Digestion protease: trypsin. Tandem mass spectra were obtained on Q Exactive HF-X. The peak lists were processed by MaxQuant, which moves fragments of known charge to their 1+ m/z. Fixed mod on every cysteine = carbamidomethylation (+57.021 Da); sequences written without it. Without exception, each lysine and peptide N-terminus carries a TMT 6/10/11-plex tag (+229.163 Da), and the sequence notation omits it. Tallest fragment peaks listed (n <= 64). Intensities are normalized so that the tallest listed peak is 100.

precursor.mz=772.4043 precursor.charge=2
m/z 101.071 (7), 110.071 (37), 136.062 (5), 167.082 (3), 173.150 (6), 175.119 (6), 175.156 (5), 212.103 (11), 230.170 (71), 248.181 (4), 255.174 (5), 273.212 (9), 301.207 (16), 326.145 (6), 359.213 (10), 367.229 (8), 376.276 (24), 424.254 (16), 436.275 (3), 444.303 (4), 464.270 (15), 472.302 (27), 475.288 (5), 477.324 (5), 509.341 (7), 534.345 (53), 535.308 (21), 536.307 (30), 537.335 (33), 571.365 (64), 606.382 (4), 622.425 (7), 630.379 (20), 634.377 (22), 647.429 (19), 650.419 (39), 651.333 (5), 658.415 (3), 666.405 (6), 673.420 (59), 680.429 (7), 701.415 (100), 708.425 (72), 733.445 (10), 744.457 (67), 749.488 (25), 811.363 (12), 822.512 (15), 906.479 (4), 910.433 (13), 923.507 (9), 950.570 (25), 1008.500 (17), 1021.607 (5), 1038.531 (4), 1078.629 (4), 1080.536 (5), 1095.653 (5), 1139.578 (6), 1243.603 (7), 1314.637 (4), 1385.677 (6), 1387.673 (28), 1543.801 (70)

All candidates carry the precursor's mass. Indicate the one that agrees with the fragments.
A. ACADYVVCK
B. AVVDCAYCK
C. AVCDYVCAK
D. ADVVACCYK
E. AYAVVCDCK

Option E. Matched b and y ion counts: 5 for A, 5 for B, 3 for C, 3 for D and 13 for E.

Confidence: high, 99%
Explained peaks:
230.170	intact tag
1543.801	prec
536.307	y2
376.276	y1
634.377	b4
535.308	b3
1008.500	b7
301.207	b1
464.270	b2
910.433	y5
811.363	y4
733.445	b5
273.212	a1
1243.603	y8
651.333	y3
1080.536	y7
606.382	a4
436.275	a2